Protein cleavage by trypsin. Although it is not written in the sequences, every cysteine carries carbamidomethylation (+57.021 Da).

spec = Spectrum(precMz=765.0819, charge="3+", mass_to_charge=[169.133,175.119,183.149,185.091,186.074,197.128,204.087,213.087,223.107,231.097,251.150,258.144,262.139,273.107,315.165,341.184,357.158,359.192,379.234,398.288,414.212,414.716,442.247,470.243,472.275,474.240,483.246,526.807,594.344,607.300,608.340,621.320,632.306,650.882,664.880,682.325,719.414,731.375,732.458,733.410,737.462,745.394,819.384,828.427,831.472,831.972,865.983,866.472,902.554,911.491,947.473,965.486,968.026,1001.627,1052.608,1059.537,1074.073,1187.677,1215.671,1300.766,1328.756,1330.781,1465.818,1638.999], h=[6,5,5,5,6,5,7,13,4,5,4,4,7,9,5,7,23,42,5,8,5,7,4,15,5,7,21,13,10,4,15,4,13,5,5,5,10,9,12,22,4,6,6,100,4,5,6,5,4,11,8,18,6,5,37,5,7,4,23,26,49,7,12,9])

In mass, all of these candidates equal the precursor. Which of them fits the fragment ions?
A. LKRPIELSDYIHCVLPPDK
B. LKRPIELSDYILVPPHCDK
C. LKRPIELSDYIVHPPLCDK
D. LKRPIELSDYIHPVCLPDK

Choose D, LKRPIELSDYIHPVCLPDK.

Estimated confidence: secure
Fragment matches: 169.133: PV-CO internal; 185.091: PD-CO internal; 197.128: PV internal; 213.087: PD internal; 251.150: IH internal; 262.139: y2; 341.184: y3-H2O; 357.158: PVC internal; 359.192: y3; 398.288: b3; 414.212: YIH internal; 414.716: y7²⁺; 470.243: PVCL internal; 472.275: y4; 474.240: y8-H2O²⁺; 483.246: y8²⁺; 526.807: b9²⁺; 608.340: b10²⁺; 621.320: y10²⁺; 632.306: y5; 664.880: b11²⁺; 682.325: PVCLPD internal; 731.375: y6; 733.410: b12²⁺; 737.462: b6; 828.427: y7; 831.472: b14²⁺; 831.972: b14²⁺ iso1; 911.491: b15²⁺; 947.473: y8-H2O; 965.486: y8; 968.026: b16²⁺; 1052.608: b9; 1074.073: b18²⁺; 1187.677: a10; 1215.671: b10; 1300.766: a11; 1328.756: b11; 1465.818: b12